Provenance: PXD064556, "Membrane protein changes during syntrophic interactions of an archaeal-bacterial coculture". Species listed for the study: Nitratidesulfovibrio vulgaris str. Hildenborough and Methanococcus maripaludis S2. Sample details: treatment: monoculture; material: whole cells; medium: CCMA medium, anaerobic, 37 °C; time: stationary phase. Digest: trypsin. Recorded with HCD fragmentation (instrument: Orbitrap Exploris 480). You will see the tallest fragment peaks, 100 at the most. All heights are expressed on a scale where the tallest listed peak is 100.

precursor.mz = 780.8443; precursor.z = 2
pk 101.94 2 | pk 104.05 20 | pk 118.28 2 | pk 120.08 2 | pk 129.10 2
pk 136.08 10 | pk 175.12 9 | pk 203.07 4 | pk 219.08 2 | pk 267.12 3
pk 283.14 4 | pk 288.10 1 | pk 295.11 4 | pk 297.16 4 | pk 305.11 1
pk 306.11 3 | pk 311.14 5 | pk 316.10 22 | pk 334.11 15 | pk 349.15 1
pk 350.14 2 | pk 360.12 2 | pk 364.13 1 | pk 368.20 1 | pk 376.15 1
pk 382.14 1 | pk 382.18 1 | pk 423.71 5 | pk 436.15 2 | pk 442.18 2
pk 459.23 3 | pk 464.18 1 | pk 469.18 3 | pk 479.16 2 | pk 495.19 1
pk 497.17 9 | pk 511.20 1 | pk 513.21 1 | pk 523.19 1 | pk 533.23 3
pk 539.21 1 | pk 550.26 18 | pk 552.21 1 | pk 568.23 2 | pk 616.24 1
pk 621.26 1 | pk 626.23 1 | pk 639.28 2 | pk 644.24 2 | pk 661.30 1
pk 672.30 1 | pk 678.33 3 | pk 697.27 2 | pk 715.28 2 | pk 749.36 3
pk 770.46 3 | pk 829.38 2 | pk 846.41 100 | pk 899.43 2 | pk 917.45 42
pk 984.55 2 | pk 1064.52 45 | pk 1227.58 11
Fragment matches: [(175.12, "y(1)"), (550.26, "y(4)"), (678.33, "y(5)"), (749.36, "y(6)"), (846.41, "y(7)"), (423.71, "y(7)^2+"), (917.45, "y(8)"), (459.23, "y(8)^2+"), (1064.52, "y(9)"), (1227.58, "y(10)"), (203.07, "b(2)"), (334.11, "b(3)"), (497.17, "b(4)"), (644.24, "b(5)"), (715.28, "b(6)"), (533.23, "y(4)-17"), (661.30, "y(5)-17"), (829.38, "y(7)-17"), (899.43, "y(8)-18"), (316.10, "b(3)-18"), (479.16, "b(4)-18"), (626.23, "b(5)-18"), (697.27, "b(6)-18"), (306.11, "a(3)"), (469.18, "a(4)"), (616.24, "a(5)"), (219.08, "internal-SM"), (267.12, "internal-MY-28"), (283.14, "internal-YF-28"), (295.11, "internal-MY"), (297.16, "internal-PAQ"), (311.14, "internal-YF"), (368.20, "internal-APAQ"), (376.15, "internal-PYD"), (382.18, "internal-YFA"), (442.18, "internal-MYF"), (672.30, "internal-PAQPYD"), (104.05, "Imm-M"), (120.08, "Imm-F"), (136.08, "Imm-Y")]
Ranking:
- DSMYFAPAQPYDR [secure]
Modified residues: none | Elemental formula: C70H97N17O22S | Monoisotopic mass: 1559.6715 Da | Mass error: +1.6 ppm | Intensity explained: 91% | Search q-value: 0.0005 | Source protein: Methyl-coenzyme M reductase subunit gamma (mcrG, Q6LWZ6) | Location: 92-104 | Measured neutral mass: 1559.674 Da | Specificity: one end was not made by the enzyme